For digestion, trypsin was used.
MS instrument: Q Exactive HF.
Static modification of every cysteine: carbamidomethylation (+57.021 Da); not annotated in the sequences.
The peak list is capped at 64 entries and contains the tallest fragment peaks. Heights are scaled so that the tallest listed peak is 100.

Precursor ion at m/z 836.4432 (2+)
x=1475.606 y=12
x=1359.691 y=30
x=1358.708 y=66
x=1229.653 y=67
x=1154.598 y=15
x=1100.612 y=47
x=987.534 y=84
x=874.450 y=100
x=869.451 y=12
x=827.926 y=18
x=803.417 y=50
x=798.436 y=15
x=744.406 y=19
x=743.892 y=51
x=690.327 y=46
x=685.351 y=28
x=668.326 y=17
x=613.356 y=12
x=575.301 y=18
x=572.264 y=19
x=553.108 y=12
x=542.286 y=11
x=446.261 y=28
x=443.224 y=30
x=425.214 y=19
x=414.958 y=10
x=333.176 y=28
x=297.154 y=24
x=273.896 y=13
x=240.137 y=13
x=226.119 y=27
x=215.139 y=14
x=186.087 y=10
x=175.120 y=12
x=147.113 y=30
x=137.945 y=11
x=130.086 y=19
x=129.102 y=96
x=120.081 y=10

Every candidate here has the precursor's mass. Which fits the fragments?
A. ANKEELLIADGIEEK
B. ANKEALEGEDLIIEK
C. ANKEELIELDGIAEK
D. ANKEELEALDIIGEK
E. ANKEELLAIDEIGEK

The answer is E. Matched fragment ions of the b and y series: 15 for A, 6 for B, 12 for C, 12 for D and 17 for E.

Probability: 0.99
Fragment assignments: [(874.450, "y8"), (129.102, "y1-18"), (987.534, "y9"), (1229.653, "y11"), (1358.708, "y12"), (743.892, "y13^2+"), (803.417, "y7"), (1100.612, "y10"), (690.327, "y6"), (147.113, "y1"), (443.224, "b4"), (333.176, "y3"), (685.351, "b6"), (446.261, "y4"), (297.154, "b3-17"), (130.086, "y1-17"), (572.264, "b5"), (425.214, "b4-18"), (575.301, "y5"), (827.926, "precursor-17^2+"), (668.326, "b6-17"), (798.436, "b7"), (186.087, "b2")]